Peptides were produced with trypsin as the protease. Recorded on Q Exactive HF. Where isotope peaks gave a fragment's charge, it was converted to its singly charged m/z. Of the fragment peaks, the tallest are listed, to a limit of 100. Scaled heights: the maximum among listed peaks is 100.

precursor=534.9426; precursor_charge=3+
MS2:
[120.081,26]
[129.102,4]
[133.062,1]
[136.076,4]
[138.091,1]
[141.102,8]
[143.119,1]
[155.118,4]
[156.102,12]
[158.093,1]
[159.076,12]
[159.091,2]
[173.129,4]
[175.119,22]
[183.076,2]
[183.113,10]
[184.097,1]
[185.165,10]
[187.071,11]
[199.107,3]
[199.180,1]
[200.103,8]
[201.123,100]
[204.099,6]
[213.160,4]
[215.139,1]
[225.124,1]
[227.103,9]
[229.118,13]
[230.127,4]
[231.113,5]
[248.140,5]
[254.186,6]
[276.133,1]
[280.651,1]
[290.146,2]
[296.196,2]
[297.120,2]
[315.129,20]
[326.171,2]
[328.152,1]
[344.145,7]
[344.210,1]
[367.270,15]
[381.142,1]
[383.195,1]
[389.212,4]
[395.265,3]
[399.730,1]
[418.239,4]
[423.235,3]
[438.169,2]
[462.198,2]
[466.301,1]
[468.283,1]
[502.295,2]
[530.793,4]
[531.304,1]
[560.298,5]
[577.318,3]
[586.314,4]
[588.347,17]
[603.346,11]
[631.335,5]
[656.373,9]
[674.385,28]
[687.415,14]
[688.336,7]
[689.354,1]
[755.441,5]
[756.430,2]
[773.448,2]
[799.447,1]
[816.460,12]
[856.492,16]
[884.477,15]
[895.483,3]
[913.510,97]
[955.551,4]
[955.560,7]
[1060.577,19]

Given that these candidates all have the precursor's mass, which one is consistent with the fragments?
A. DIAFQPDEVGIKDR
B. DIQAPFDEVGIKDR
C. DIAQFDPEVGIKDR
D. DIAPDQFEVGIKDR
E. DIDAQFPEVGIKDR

Option E. Matched b and y fragment ions: 8 for A, 8 for B, 9 for C, 8 for D and 12 for E.

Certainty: confident, 99%
Interpreted peaks:
120.081  Imm-F
158.093  y1-NH3
159.076  DA-CO internal
175.119  y1
187.071  DA internal
199.107  PE-CO internal
200.103  AQ internal
201.123  a2
227.103  PE internal
229.118  b2
248.140  QF-CO internal
276.133  QF internal
290.146  y2
315.129  DAQ internal
326.171  PEV internal
344.145  b3
344.210  y6^2+
383.195  PEVG internal
399.730  y7-H2O^2+
418.239  y3
462.198  DAQF internal
530.793  y9^2+
586.314  y10-NH3^2+
588.347  y5
687.415  y6
816.460  y7
913.510  y8
1060.577  y9